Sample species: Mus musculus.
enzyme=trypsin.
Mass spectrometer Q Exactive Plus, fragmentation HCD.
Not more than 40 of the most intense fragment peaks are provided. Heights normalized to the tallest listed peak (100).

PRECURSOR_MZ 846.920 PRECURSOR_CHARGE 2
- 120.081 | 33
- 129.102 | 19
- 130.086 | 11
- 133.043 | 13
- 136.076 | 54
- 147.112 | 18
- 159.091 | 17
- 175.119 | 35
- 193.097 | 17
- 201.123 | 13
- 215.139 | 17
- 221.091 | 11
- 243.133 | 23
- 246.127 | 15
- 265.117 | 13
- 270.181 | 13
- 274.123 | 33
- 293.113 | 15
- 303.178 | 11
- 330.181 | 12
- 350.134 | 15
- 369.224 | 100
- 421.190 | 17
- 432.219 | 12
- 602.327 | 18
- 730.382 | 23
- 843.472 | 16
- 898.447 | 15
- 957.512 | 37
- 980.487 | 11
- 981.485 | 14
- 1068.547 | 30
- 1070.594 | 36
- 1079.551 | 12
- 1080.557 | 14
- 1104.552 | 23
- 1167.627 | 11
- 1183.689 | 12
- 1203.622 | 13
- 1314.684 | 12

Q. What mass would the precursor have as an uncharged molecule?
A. Applying (m/z − 1.00728) × 2 yields 1691.825 Da.

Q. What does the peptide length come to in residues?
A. The peptide has 14 residues.

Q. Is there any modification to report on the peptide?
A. Yes, the peptide bears carbamidomethylation on C4.

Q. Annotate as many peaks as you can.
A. 175.119 [y1] | 303.178 [y2] | 432.219 [y3] | 602.327 [y5] | 730.382 [y6] | 843.472 [y7] | 957.512 [y8] | 1070.594 [y9] | 1183.689 [y10] | 221.091 [b2] | 350.134 [b3] | 193.097 [a2] | 133.043 [C(cam) immonium] | 136.076 [Y immonium]

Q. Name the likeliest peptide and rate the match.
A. GYEC[Carbamidomethyl]ILNIQGIEQR
Est. probability: 99%
Other candidates: n/a

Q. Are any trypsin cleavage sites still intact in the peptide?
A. No site was missed.